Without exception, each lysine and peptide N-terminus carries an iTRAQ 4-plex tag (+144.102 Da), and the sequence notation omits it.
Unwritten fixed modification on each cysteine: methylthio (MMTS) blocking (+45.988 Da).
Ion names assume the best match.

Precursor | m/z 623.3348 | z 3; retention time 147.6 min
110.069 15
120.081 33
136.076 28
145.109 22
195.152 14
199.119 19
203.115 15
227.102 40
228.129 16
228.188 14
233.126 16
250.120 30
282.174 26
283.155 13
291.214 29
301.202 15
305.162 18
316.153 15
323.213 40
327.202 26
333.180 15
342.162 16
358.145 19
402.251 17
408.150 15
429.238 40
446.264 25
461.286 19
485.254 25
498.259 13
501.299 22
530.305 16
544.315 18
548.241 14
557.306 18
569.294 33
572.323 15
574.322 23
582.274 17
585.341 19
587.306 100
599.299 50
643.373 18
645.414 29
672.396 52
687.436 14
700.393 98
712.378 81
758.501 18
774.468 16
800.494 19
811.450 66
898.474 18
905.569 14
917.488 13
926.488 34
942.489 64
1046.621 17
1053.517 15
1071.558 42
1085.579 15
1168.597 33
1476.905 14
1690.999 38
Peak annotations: 587.306 b4+, 700.393 b5+, 712.378 y5+, 811.450 y6+, 942.489 y7+, 672.396 a5+, 599.299 y4+, 429.238 b2+, 227.102 int. PE, 926.488 b7+, 120.081 imm(F), 1168.597 y9+, 569.294 b4-H2O+, 136.076 imm(Y), 327.202 int. VIN, 485.254 y3+, 145.109 cleaved tag, 358.145 int. PEM, 305.162 y2-NH3+, 582.274 y4-NH3+, 1053.517 y8-H2O+, 110.069 imm(H)
Proposed peptide: HFTGLPEMVINYFR - 0.99
Chemical formula: C85[13C]3H130N21[15N]O21S; Monoisotopic mass: 1866.9573 Da; Error: +13.5 ppm; Cleavages seen: 8 of 13; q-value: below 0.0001; Organism: Acidithiobacillus ferrooxidans; Precursor neutral mass: 1866.983 Da; Stretches of unproven order: H1-F2, T3-G4, P6-E7, Y12-R14

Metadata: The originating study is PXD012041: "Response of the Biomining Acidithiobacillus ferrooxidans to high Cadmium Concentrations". Derived from Acidithiobacillus ferrooxidans ATCC 53993. The sample: strain: ATCC 53993; material: cells; itraq mix: control (114), adapted to 100 mM CdSO4 (115), 60 min shock in 75 mM CdSO4 (116). The digesting enzyme was trypsin. Instrument = TripleTOF 5600.